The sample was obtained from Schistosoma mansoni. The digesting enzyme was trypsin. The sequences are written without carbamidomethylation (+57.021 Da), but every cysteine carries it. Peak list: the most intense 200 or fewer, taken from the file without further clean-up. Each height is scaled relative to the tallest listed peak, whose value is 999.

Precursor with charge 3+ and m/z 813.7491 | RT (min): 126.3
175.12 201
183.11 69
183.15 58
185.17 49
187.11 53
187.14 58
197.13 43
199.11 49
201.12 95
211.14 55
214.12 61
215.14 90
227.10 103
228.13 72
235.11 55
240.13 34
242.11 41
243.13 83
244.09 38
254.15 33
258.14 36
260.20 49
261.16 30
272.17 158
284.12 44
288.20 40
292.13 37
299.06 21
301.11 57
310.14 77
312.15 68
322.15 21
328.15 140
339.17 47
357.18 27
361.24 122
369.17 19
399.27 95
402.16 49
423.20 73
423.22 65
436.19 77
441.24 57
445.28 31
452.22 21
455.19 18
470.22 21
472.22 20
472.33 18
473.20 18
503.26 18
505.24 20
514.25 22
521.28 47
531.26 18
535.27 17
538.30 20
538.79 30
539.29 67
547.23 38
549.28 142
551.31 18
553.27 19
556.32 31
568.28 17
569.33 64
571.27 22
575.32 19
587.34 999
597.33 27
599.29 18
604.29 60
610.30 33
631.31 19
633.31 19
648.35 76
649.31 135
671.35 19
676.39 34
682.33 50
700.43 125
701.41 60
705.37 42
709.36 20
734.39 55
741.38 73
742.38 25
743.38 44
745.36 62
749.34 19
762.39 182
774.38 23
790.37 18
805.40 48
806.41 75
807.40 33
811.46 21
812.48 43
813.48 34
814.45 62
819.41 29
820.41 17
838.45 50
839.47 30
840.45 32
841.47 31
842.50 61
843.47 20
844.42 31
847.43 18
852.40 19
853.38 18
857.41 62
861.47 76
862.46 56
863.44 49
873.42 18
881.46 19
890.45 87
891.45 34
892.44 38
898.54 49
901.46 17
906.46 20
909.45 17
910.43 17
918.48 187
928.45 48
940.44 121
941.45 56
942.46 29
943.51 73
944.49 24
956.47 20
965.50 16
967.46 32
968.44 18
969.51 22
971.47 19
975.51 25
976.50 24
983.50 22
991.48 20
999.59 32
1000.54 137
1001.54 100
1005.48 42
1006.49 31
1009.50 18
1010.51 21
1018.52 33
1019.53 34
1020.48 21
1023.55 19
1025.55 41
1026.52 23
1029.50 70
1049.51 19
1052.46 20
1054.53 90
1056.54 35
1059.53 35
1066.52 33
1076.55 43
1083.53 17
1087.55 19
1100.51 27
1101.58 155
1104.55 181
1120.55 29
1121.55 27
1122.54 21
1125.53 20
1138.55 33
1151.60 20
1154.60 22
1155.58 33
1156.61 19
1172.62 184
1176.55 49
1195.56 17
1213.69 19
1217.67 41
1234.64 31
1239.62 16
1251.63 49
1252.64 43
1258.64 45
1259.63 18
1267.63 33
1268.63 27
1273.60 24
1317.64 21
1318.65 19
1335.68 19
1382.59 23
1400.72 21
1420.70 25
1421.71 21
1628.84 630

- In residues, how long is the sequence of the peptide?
  Peptide length = 22 residues.

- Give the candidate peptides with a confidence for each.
  VNPSHNIVGWYATGNEIPETLK
Conf.: confident

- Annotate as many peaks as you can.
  [(260.20, "y2+ +LK"), (361.24, "y3+ +T"), (587.34, "y5+ +PE"), (700.43, "y6+ +I"), (943.51, "y8+ +NE"), (1000.54, "y9+ +G"), (1101.58, "y10+ +T"), (1172.62, "y11+ +A"), (1335.68, "y12+ +Y"), (214.12, "b2+ +VN"), (535.27, "b5+ +PSH"), (649.31, "b6+ +N"), (762.39, "b7+ +I"), (861.47, "b8+ +V"), (918.48, "b9+ +G"), (1104.55, "b10+ +W"), (1267.63, "b11+ +Y"), (569.33, "y5-H2O+"), (811.46, "y7-H2O+"), (983.50, "y9-NH3+"), (1154.60, "y11-H2O+"), (1155.58, "y11-NH3+"), (944.49, "y17-NH3++"), (1056.54, "y19-NH3++"), (631.31, "b6-H2O+"), (745.36, "b7-NH3+"), (844.42, "b8-NH3+"), (901.46, "b9-NH3+"), (1087.55, "b10-NH3+"), (1138.55, "b21-NH3++"), (734.39, "a7+"), (1239.62, "a11+"), (301.11, "internal-GNE"), (310.14, "internal-PET-H2O"), (322.15, "internal-PSH"), (328.15, "internal-PET"), (339.17, "internal-NEI-H2O"), (357.18, "internal-NEI"), (402.16, "internal-TGNE"), (436.19, "internal-NPSH"), (441.24, "internal-IPET"), (452.22, "internal-SHNI"), (549.28, "internal-PSHNI"), (648.35, "internal-PSHNIV"), (1268.63, "b11+ iso1")]

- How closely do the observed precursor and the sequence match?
  Error in ppm: +1.0 (calculated m/z 813.7483).

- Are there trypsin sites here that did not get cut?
  None present.

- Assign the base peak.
  The peak at m/z 587.34 is y5+: the last 5 residues (PETLK), charge 1+.

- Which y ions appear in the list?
  y2, y3, y5, y6, y8, y9, y10, y11 and y12.